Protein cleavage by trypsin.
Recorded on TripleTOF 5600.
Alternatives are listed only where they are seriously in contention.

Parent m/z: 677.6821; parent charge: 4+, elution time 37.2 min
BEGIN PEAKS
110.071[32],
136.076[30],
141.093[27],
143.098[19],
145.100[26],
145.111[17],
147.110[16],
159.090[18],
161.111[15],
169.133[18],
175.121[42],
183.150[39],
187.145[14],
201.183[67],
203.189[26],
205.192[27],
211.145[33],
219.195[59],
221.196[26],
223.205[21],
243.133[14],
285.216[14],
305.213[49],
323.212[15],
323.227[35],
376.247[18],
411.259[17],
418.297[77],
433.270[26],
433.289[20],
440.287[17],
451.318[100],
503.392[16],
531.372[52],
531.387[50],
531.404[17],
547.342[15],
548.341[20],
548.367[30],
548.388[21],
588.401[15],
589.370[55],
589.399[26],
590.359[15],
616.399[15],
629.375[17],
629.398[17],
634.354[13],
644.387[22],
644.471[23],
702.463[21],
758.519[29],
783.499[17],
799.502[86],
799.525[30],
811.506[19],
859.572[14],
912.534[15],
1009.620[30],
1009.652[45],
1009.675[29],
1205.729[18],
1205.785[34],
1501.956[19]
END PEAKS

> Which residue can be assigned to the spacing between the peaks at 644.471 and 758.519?
The peaks are 114.048 apart, matching asparagine (N) with residue mass 114.043.

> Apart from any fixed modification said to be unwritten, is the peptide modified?
Yes, modified as follows: an iTRAQ 8-plex tag on the N-terminus and an iTRAQ 8-plex tag on K8.

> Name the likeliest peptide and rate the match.
(+304.21)-LIINTPNK(+304.21)PVPLPITVITR [very high]

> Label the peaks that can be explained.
{"175.121": "y1", "418.297": "b1", "503.392": "a2", "531.387": "b2", "589.370": "y5", "644.471": "b3", "702.463": "y6", "758.519": "b4", "799.502": "y7", "859.572": "b5", "1009.652": "y9", "1205.785": "y11"}

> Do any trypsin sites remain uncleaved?
Missed cleavages: none.